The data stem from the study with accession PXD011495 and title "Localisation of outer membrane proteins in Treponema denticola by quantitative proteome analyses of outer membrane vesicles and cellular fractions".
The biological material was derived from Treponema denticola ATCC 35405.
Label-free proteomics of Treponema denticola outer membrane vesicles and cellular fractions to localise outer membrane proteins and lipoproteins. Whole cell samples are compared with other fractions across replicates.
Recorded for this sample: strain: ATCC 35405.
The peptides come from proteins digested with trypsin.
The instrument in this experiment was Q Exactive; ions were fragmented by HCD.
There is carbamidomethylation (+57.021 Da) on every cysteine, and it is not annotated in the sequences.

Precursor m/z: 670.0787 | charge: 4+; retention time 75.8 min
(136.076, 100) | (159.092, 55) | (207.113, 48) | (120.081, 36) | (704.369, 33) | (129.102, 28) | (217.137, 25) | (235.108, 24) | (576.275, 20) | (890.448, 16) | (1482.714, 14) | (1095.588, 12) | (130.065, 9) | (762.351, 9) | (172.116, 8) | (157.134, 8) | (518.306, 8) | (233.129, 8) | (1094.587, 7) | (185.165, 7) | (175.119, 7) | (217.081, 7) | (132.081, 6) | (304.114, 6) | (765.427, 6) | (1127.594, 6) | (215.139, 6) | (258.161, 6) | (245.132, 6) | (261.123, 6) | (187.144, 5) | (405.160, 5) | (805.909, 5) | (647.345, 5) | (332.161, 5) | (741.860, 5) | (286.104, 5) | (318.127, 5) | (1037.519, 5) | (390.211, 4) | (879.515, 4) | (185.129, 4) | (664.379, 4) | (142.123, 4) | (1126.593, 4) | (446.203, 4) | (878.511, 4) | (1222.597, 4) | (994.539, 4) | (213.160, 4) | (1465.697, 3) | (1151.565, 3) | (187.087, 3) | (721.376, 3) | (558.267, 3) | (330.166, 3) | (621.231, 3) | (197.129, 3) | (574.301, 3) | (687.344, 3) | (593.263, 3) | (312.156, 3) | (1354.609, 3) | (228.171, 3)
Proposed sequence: YALTDSMWVKPYANFWGETNRK
How sure: 0.90
Calculated mass: 2676.2795 Da
Precursor mass error: +2.3 ppm
Organism: Treponema denticola
Fragment matches: 518.31: y4, 647.35: y5, 704.37: y6, 890.45: y7, 1037.52: y8, 1151.57: y9, 1222.60: y10, 1482.71: y12, 741.86: y12++, 805.91: y13++, 235.11: b2, 129.10: y1-H2O, 687.34: y6-NH3, 1465.70: y12-NH3, 207.11: a2, 157.13: int(AL-CO), 185.13: int(AL), 187.14: int(LT-CO), 197.13: int(LT-H2O), 215.14: int(LT), 217.08: int(TD), 228.17: int(VK), 233.13: int(PY-CO), 261.12: int(PY), 286.10: int(TDS-H2O), 304.11: int(TDS), 312.16: int(LTD-H2O), 318.13: int(MW), 330.17: int(LTD), 332.16: int(PYA), 405.16: int(SMW), 446.20: int(PYAN), 120.08: imm F, 136.08: imm Y, 159.09: imm W